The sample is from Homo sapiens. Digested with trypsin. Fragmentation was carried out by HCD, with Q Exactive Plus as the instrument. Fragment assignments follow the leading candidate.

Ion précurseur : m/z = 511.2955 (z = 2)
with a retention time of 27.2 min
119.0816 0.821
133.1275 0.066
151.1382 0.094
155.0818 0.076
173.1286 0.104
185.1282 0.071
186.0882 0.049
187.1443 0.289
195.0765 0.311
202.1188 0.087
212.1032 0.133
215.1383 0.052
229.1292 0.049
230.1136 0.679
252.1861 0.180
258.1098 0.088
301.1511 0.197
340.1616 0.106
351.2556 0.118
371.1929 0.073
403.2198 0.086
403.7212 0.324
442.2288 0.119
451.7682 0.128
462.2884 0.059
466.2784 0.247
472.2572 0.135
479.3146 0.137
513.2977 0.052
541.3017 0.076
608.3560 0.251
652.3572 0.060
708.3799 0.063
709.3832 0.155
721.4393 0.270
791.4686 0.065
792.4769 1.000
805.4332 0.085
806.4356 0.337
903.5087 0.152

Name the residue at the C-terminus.
Lysine (K)

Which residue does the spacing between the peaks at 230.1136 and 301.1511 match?
Gap 71.0375: alanine (A), residue mass 71.0371.

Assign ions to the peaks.
133.13 = y1-H2O; 151.14 = y1; 185.13 = int(AL); 202.12 = a2; 212.10 = b2-H2O; 230.11 = b2; 252.19 = y2; 258.11 = int(EQ); 301.15 = b3; 351.26 = y3; 371.19 = int(LEQ); 442.23 = int(QALE); 451.77 = y8-H2O^2; 462.29 = y4-NH3; 479.31 = y4; 608.36 = y5; 721.44 = y6; 792.48 = y7; 903.51 = y8-NH3

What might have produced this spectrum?
TQALEQVTK[+4.0251] - confident, 99%

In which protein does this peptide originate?
Inositol-trisphosphate 3-kinase C (ITPKC, Q96DU7), residues 571 to 579.

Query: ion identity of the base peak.
The ion y7 accounts for m/z 792.4769: the last 7 residues (ALEQVTK), charge 1+.

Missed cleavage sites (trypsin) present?
No site was missed.